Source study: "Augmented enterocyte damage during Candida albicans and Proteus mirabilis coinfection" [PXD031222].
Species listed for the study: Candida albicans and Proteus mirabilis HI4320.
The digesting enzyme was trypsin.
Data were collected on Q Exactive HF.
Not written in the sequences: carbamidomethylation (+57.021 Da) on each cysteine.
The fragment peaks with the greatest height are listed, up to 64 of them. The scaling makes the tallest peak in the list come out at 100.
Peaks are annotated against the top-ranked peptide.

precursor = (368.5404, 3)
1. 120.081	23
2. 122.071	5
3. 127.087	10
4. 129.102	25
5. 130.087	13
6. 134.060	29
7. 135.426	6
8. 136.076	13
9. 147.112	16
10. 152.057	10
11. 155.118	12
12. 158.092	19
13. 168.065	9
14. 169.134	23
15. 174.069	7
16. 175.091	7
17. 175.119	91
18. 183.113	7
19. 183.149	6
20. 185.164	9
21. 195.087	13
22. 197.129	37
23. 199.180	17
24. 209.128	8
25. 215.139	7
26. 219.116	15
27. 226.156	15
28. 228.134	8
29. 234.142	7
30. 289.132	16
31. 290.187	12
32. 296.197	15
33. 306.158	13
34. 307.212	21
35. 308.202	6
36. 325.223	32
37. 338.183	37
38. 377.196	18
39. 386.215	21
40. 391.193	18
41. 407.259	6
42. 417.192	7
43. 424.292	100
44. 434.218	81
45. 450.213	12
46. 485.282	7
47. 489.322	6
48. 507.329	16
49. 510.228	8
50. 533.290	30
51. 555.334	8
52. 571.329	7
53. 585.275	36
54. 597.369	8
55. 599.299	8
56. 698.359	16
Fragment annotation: 175.119 y1 +R, 306.158 y2 +M, 377.196 y3 +A, 434.218 y4 +G, 533.290 y5 +V, 226.156 b2 +KP, 325.223 b3 +V, 424.292 b4 +V, 571.329 b5 +M(+15.99), 158.092 y1-NH3, 289.132 y2-NH3, 417.192 y4-NH3, 209.128 b2-NH3, 307.212 b3-H2O, 507.329 b5-CH4SO, 169.134 int(PV-CO), 197.129 int(PV), 228.134 int(VGA), 296.197 int(PVV)
Proposed sequence: KPVVM(+15.99)VGAMR (prob. 99%)
Modifications: oxidation on M5
Chemical formula: C47H86N14O12S2
Calculated mass: 1102.5991 Da
Bonds covered: 8 of 9
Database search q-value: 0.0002
Species: Proteus mirabilis
Measured neutral mass: 1102.599 Da
Order not shown by the fragments: K1-P2